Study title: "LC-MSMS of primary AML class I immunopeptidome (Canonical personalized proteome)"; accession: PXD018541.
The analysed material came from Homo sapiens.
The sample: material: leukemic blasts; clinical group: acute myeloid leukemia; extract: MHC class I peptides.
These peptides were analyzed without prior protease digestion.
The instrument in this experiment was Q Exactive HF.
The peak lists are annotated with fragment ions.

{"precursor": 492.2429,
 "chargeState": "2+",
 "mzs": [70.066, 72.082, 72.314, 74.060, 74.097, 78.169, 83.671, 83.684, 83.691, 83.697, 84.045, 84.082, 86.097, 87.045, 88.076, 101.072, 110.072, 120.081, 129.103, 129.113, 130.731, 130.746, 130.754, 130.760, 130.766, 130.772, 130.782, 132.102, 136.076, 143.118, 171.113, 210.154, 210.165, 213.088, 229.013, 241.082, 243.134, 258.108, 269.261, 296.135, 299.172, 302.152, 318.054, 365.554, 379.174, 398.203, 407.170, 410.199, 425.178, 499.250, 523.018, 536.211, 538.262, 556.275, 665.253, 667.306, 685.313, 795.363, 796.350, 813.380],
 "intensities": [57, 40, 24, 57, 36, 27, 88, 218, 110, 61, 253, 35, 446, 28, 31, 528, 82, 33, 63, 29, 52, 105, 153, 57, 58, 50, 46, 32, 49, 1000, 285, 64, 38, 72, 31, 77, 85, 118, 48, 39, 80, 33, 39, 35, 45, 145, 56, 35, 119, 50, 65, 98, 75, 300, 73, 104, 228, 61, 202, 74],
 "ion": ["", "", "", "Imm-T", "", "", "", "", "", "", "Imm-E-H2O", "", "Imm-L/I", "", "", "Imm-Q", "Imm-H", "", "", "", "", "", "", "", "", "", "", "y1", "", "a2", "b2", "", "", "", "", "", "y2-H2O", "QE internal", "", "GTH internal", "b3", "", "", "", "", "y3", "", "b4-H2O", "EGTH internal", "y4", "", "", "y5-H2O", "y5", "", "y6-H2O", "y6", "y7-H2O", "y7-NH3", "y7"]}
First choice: GLQEGTHEL
Estimated confidence: 0.99
Other contenders: none
Modified residues: none; Molecular formula: C41H66N12O16; Calculated monoisotopic mass: 982.4720 Da; Mass error: -0.7 ppm; Intensity explained: 66%; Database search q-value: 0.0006; Protein's organism: Homo sapiens; Neutral mass: 982.471 Da